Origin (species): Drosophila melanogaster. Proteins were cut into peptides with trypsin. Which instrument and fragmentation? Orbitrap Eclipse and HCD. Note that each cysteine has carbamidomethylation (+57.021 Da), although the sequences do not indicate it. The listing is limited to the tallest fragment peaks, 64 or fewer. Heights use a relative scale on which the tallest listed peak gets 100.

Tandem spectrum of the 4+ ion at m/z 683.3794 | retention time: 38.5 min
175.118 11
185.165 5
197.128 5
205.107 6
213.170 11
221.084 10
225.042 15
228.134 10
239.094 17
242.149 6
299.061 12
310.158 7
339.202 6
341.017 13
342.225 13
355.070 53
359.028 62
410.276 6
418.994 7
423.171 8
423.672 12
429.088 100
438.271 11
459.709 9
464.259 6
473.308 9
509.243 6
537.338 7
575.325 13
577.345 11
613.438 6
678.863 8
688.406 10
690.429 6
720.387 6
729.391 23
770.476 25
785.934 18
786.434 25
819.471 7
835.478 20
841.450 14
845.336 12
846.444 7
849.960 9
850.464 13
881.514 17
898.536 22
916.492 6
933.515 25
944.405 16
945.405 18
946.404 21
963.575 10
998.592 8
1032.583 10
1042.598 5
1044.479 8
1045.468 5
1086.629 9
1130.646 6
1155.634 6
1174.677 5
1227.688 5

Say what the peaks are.
175.118: y1 +R | 575.325: y5 | 688.406: y6 +I | 835.478: y7 +F | 963.575: y8 +K | 1227.688: y10 +TY | 678.863: y11²⁺ +E | 729.391: y12²⁺ +T | 785.934: y13²⁺ +L | 849.960: y14²⁺ +Q | 464.259: b4 | 577.345: b5 +L | 690.429: b6 +I | 819.471: b7 +E | 933.515: b8 +N | 1032.583: b9 +V | 720.387: y12-H2O²⁺ | 841.450: y14-NH3²⁺ | 916.492: b8-NH3 | 185.165: a2 | 786.434: y13²⁺ M+1 | 850.464: y14²⁺ M+1

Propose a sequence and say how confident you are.
IVNHLIENVQLTETYKFIGNTKR (0.99)

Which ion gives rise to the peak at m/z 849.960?
The m/z 849.960 peak is y14²⁺, meaning the last 14 residues (QLTETYKFIGNTKR), charge 2+.

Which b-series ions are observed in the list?
b4, b5, b6, b7, b8 and b9.